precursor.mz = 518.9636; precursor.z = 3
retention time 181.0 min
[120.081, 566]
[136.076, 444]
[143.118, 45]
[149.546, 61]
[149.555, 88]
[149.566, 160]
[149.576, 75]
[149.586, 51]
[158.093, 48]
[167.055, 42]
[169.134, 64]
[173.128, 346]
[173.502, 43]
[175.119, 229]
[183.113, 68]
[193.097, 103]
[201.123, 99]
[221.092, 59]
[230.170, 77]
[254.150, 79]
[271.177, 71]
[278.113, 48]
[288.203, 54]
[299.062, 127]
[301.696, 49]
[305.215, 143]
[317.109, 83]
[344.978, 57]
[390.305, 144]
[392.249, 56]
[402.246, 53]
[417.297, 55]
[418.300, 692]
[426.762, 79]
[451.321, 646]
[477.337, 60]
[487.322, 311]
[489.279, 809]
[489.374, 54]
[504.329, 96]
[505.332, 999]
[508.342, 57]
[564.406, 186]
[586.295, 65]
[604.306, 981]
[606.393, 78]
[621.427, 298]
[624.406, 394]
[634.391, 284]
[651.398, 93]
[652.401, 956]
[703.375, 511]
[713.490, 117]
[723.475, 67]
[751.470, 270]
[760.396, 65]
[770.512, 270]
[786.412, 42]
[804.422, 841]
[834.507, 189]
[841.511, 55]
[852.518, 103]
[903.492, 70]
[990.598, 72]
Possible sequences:
1. [TMTpro]-LSFVTVDSNLR - 0.99
Chemical formula: C63[13C]7H116N16[15N]2O21; Calculated monoisotopic mass: 1553.8738 Da; Error: -3.1 ppm; From protein: Alpha-2-macroglobulin (A2M, Q7SIH1); Residues: 350-360; Protein's organism: Bos taurus; Stretches of unproven order: none
Fragment ions: F immonium (120.081) | y1-NH3 (158.093) | VT-CO internal (173.128) | y1 (175.119) | VT-H2O internal (183.113) | VT internal (201.123) | y2-NH3 (271.177) | y2 (288.203) | intact tag (305.215) | DSN internal (317.109) | a1 (390.305) | y3 (402.246) | b1 (418.300) | a2 (477.337) | b2-H2O (487.322) | y4 (489.279) | b2 (505.332) | y5-H2O (586.295) | y5 (604.306) | a3 (624.406) | b3-H2O (634.391) | b3 (652.401) | y6 (703.375) | a4 (723.475) | b4 (751.470) | y7-H2O (786.412) | y7 (804.422) | b5-H2O (834.507) | b5 (852.518) | y8 (903.492)
Apparently also in the isolation window: [TMTpro]-LVPVGYGIK[TMTpro] [z=3] - y1 (451.321) | y2 (564.406) | y3 (621.427) | b4 (713.490) | b5 (770.512) | y5 (841.511) | b7 (990.598)

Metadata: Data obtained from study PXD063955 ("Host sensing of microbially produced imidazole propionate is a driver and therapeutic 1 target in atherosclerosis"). The origin of the sample is Mus musculus. The protease used was trypsin. Recorded with HCD fragmentation (instrument: Orbitrap Fusion).